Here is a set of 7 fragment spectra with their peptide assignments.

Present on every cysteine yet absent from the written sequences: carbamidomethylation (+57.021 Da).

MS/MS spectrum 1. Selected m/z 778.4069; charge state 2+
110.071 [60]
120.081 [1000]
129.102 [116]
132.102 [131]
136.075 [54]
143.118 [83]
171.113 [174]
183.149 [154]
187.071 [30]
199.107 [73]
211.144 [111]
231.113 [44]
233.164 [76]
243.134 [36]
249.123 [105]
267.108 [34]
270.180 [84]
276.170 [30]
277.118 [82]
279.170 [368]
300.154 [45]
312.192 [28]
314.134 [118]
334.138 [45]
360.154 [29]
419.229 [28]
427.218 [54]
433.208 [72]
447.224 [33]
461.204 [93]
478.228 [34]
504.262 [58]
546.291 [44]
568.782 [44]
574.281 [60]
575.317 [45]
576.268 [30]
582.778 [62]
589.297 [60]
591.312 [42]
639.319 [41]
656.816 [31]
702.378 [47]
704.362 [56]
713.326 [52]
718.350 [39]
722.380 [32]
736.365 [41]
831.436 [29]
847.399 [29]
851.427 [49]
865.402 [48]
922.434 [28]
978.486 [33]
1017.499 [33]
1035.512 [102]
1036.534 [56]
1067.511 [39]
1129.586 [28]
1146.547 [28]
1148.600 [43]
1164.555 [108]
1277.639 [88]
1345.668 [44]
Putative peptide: IPTDFKFEGLEFI - 99%
Modifications: none; Mass error: +1.4 ppm; Precursor neutral mass: 1554.799 Da
Peak annotations: y1 +I (132.102), y2 +F (279.170), y9 (1129.586), y11 +TD (1345.668), b2 +IP (211.144), b3 +T (312.192), b4 +D (427.218), b5 +F (574.281), b6 +K (702.378), b8 +FE (978.486), b9 +G (1035.512), b10 +L (1148.600), b11 +E (1277.639), b11²⁺ (639.319), b7-H2O (831.436), b9-H2O (1017.499), a2 (183.149), a5 (546.291), internal GL-CO (143.118), internal GL (171.113), internal EG (187.071), internal PT (199.107), internal LE (243.134), internal FE-CO (249.123), internal FK (276.170), internal FE (277.118), internal EGL (300.154), internal PTD (314.134), internal FEG (334.138), internal FEGL (447.224), internal PTDF (461.204), internal PTDFK (589.297), internal PTDFKF (736.365), immonium F (120.081)

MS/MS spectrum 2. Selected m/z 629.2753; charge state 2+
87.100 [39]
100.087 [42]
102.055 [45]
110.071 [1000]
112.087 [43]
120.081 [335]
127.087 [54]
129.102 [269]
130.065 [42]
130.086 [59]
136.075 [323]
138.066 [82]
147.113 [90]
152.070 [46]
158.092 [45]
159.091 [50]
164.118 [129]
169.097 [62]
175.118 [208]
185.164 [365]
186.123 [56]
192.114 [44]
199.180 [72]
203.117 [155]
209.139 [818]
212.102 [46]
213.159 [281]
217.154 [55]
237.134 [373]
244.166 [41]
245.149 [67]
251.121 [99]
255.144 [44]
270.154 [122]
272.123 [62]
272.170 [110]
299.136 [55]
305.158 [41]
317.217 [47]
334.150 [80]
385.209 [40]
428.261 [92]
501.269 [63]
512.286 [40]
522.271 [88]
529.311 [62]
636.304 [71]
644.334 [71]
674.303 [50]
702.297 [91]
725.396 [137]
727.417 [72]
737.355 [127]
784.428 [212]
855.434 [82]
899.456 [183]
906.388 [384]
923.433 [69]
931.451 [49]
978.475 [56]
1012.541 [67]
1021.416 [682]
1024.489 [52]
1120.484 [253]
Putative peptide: HVDGFYGCFR - 99%
Modifications: only the fixed ones; Mass error: -2.9 ppm; Precursor neutral mass: 1256.536 Da
Peak annotations: y1 +R (175.118), y5 (702.297), y7 +GF (906.388), y8 +D (1021.416), y9 +V (1120.484), b2 +HV (237.134), y1-NH3 (158.092), y2-NH3 (305.158), b3-H2O (334.150), a2 (209.139), internal VDG (272.123), immonium H (110.071), immonium R-NH3 (112.087), immonium F (120.081), immonium Y (136.075)

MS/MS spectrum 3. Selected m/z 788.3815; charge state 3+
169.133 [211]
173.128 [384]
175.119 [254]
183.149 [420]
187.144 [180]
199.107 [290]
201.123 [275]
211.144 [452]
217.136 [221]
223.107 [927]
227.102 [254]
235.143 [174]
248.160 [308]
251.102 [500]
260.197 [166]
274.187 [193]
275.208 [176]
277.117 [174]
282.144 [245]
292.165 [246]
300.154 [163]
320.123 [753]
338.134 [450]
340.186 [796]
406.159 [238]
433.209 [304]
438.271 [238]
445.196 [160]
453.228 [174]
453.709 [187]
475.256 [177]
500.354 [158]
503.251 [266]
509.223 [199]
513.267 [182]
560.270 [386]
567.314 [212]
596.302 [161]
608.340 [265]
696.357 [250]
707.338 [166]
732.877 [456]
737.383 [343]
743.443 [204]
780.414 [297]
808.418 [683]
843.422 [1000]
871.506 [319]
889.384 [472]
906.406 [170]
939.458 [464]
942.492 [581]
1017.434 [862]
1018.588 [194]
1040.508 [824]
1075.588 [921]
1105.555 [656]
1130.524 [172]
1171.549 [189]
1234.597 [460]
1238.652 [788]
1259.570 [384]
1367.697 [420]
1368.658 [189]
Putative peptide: SYSIQPTTVNTMTMAENSFIK - 90%
Modifications: none; Mass error: +1.8 ppm; Precursor neutral mass: 2362.123 Da
Peak annotations: y2 +IK (260.197), y5 +NSF (608.340), y6 +E (737.383), y7 +A (808.418), y8 +M (939.458), y9 +T (1040.508), y10 +M (1171.549), b2 +SY (251.102), b3 +S (338.134), b3-H2O (320.123), b4-H2O (433.209), a2 (223.107), internal PTT-H2O (282.144), internal PTT (300.154), internal PTTVN (513.267)

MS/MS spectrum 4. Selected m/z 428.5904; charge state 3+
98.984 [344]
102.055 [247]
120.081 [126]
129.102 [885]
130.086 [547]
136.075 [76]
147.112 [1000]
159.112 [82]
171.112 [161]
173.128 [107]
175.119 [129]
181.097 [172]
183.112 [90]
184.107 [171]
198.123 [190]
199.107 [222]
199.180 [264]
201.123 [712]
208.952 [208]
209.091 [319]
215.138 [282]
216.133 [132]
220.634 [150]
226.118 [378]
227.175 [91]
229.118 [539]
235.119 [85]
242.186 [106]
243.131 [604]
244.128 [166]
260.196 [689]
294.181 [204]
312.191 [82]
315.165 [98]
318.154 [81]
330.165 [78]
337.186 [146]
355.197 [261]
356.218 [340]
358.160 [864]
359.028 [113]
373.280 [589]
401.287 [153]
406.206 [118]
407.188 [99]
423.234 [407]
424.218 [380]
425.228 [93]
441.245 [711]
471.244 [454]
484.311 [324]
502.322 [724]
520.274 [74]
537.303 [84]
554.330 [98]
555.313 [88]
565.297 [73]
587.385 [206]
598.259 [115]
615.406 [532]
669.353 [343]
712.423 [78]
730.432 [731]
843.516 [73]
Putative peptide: NKPTLDIELLK - 99%
Modifications: none; Mass error: -0.2 ppm; Precursor neutral mass: 1282.749 Da
Peak annotations: y1 +K (147.112), y2 +L (260.196), y3 +L (373.280), y4 +E (502.322), y5 +I (615.406), y6 +D (730.432), y7 +L (843.516), b4 (441.245), b5 +L (554.330), b6 +D (669.353), y1-H2O (129.102), y1-NH3 (130.086), y2-H2O (242.186), y4-H2O (484.311), y6-H2O (712.423), b2-NH3 (226.118), b4-H2O (423.234), b4-NH3 (424.218), b5-NH3 (537.303), internal PT-CO (171.112), internal PT-H2O (181.097), internal PT (199.107), internal LL-CO (199.180), internal LD-CO (201.123), internal TL (215.138), internal LL (227.175), internal LD (229.118), internal PTL-H2O (294.181), internal PTL (312.191), internal TLD (330.165), internal IEL (356.218), internal DIE (358.160), internal LDIE (471.244), immonium E (102.055)

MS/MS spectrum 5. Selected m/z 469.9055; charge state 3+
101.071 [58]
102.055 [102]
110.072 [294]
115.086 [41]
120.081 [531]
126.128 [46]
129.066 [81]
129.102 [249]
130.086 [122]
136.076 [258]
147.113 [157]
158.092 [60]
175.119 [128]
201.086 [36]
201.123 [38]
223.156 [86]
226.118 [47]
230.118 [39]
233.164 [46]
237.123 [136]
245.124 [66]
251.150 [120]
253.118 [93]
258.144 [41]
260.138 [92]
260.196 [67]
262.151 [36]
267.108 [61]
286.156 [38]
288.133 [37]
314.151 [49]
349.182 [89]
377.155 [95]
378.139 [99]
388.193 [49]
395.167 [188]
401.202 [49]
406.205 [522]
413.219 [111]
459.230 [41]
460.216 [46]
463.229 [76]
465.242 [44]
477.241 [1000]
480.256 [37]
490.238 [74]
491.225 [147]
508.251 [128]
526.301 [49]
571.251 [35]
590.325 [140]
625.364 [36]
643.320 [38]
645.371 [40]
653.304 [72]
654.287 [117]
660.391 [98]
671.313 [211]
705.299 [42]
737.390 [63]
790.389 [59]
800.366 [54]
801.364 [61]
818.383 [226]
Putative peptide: QEHIYFIAGSSR - 99%
Modifications: none; Mass error: +0.3 ppm; Precursor neutral mass: 1406.695 Da
Peak annotations: y1 +R (175.119), y2 +S (262.151), y3 +S (349.182), y4 +G (406.205), y5 +A (477.241), y6 +I (590.325), y7 +F (737.390), b3 +QEH (395.167), b4 +I (508.251), b5 +Y (671.313), b6 +F (818.383), y1-NH3 (158.092), y2-NH3 (245.124), y4-H2O (388.193), y5-H2O (459.230), y5-NH3 (460.216), b3-H2O (377.155), b3-NH3 (378.139), b4-H2O (490.238), b4-NH3 (491.225), b5-H2O (653.304), b5-NH3 (654.287), b6-H2O (800.366), a1 (101.071), a4 (480.256), a5 (643.320), a6 (790.389), internal AG (129.066), internal HI-CO (223.156), internal HI (251.150), internal EH (267.108), immonium E (102.055), immonium H (110.072), immonium F (120.081), immonium Y (136.076)

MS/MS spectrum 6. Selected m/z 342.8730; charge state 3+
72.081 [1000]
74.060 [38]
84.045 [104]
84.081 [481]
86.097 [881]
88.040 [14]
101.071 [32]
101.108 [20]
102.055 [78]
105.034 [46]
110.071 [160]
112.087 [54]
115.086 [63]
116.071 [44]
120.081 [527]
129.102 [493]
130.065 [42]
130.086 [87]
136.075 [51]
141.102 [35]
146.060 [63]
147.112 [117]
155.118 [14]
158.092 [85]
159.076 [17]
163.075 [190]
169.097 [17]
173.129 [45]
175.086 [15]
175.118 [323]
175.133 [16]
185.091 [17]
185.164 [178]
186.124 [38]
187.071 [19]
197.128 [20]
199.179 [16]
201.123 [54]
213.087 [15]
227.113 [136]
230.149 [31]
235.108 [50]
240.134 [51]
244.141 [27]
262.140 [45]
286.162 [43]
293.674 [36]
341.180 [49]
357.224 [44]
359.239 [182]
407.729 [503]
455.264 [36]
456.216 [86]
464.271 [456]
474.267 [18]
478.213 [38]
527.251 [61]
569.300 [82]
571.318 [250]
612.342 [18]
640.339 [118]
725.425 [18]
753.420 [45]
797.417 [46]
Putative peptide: VLSRPDALR - 99%
Modifications: none; Mass error: -1.0 ppm; Precursor neutral mass: 1025.597 Da
Peak annotations: y1 +R (175.118), y3 +AL (359.239), y4 +D (474.267), y5 +P (571.318), y5²⁺ (286.162), y7²⁺ +SR (407.729), y8²⁺ +L (464.271), y1-NH3 (158.092), y7-NH3 (797.417), y8-H2O²⁺ (455.264), a2 (185.164), internal DA-CO (159.076), internal LS-CO (173.129), internal PD-CO (185.091), internal DA (187.071), internal LS (201.123), internal PD (213.087), internal SR (244.141), internal LSR (357.224), internal SRPD (456.216), immonium V (72.081), immonium L/I (86.097), immonium D (88.040), immonium R-NH3 (112.087)

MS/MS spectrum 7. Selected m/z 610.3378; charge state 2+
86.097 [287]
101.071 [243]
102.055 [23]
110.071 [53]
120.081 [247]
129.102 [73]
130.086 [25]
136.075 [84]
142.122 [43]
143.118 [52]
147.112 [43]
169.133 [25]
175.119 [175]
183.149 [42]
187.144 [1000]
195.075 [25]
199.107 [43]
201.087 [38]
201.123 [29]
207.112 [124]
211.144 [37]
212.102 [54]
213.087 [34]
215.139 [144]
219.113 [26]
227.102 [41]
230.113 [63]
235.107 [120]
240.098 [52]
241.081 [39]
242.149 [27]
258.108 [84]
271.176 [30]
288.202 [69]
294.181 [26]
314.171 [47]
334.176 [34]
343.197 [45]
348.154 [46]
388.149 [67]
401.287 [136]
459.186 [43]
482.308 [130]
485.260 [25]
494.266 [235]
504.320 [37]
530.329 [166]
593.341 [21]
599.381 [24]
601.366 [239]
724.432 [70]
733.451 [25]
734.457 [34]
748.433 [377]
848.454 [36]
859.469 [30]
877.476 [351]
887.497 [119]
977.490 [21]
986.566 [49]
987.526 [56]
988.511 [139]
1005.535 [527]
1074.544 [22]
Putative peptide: TIQEFAEIIR - 99%
Modifications: none; Mass error: +0.2 ppm; Precursor neutral mass: 1218.661 Da
Peak annotations: y1 +R (175.119), y2 +I (288.202), y3 +I (401.287), y4 +E (530.329), y5 +A (601.366), y6 +F (748.433), y7 +E (877.476), y8 +Q (1005.535), b2 +TI (215.139), b3 +Q (343.197), y2-NH3 (271.176), y7-H2O (859.469), y8-H2O (987.526), y8-NH3 (988.511), y8-H2O²⁺ (494.266), a2 (187.144), internal AE (201.087), internal FA (219.113), internal QE-CO (230.113), internal QE-H2O (240.098), internal IQ (242.149), internal QE (258.108), internal AEI (314.171), internal EFA (348.154), immonium L/I (86.097), immonium Q (101.071), immonium E (102.055), immonium F (120.081)

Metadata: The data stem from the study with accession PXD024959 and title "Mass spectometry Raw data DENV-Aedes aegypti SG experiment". The study's record names Aedes aegypti and Dengue virus. DENV2 virions grown in C6/36 cells, sucrose-gradient purified, incubated 1 h at 30 °C with or without salivary gland extract, re-purified, heat inactivated, precipitated, trypsin digested; LC-MS/MS on Orbitrap; Mascot/Scaffold search. For digestion, trypsin was used.